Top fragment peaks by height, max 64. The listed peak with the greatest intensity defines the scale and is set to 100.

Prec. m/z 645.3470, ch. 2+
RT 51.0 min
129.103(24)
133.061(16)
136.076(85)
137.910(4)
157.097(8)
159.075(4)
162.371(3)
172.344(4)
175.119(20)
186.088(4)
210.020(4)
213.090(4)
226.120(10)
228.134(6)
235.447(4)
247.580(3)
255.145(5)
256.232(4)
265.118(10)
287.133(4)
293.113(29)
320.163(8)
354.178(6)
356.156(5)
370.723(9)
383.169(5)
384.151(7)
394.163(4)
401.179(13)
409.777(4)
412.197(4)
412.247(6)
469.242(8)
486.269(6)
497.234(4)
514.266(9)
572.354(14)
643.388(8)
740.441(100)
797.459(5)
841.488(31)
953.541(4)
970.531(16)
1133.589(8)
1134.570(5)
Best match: GVYETPAGQVLR
Confidence: very high, 99%
Alternatives: none in contention
PTMs: none | Molecular formula: C57H92N16O18 | Precursor error: +1.5 ppm | Matched intensity: 75% | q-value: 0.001 | Source protein: Argininosuccinate synthase (PTSG_11067, F2US17) | Order not fixed by the main ion series: G1-V2, G8-L11
Annotated peaks: {"a2": 129.103, "Y immonium": 136.076, "b2": 157.097, "y1": 175.119, "int GQ": 186.088, "int PAG": 226.120, "int QV": 228.134, "int YE-CO": 265.118, "int YE": 293.113, "b3": 320.163, "int PAGQ": 354.178, "y7++": 370.723, "int YET": 394.163, "y8-H2O++": 412.247, "y5": 572.354, "y6": 643.388, "y7": 740.441, "y8": 841.488, "y9": 970.531, "y10": 1133.589}

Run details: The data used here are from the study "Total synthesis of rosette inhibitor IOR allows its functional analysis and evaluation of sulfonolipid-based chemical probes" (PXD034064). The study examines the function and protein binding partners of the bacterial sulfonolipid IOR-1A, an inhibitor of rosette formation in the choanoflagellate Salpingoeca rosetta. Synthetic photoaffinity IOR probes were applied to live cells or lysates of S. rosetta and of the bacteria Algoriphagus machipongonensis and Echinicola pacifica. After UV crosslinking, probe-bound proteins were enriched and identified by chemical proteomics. Proteins were proteolysed with trypsin.